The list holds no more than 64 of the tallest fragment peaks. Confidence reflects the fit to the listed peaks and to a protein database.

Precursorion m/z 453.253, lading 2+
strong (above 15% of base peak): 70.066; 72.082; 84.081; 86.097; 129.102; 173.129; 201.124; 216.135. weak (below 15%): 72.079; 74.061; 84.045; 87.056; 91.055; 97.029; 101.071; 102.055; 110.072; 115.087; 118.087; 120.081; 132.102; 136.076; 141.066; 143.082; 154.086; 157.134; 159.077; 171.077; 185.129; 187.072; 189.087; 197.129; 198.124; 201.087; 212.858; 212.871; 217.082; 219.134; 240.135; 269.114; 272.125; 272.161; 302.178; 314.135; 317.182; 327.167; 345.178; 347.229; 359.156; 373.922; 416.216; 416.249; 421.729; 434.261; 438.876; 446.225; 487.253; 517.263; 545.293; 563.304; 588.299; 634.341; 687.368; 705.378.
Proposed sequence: SLAAESKTV
How sure: firm
Cleavages seen: 7 of 8; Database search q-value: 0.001; Protein match: Kinesin-like protein KIF11 (KIF11, P52732); Species: Homo sapiens; Order taken from the database: S1-L2
Identified fragments: 118.087 -> y1, 219.134 -> y2, 347.229 -> y3, 434.261 -> y4, 563.304 -> y5, 634.341 -> y6, 705.378 -> y7, 201.124 -> b2, 272.161 -> b3, 687.368 -> b7, 416.249 -> y4-H2O, 545.293 -> y5-H2O, 173.129 -> a2, 115.087 -> int(AA-CO), 143.082 -> int(AA), 157.134 -> int(LA-CO), 185.129 -> int(LA), 189.087 -> int(ES-CO), 198.124 -> int(SK-H2O), 201.087 -> int(AE), 216.135 -> int(SK), 217.082 -> int(ES), 272.125 -> int(AAE), 317.182 -> int(SKT), 327.167 -> int(ESK-H2O), 345.178 -> int(ESK), 359.156 -> int(AAES), 416.216 -> int(AESK), 446.225 -> int(ESKT), 72.082 -> V immonium, 74.061 -> T immonium, 84.045 -> E-H2O immonium, 84.081 -> K-NH3 immonium, 86.097 -> L/I immonium, 102.055 -> E immonium

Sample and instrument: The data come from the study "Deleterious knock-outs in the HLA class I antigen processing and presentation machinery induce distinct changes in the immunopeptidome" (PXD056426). Sample organism: Homo sapiens. Recorded for this sample: strain: HAP1; material: cultured cells; extract: HLA class I immunopeptides (W6/32 immunoprecipitation). The analysis was done without digesting the sample with a protease. Peptides were fragmented with HCD and the spectra were recorded on Q Exactive HF.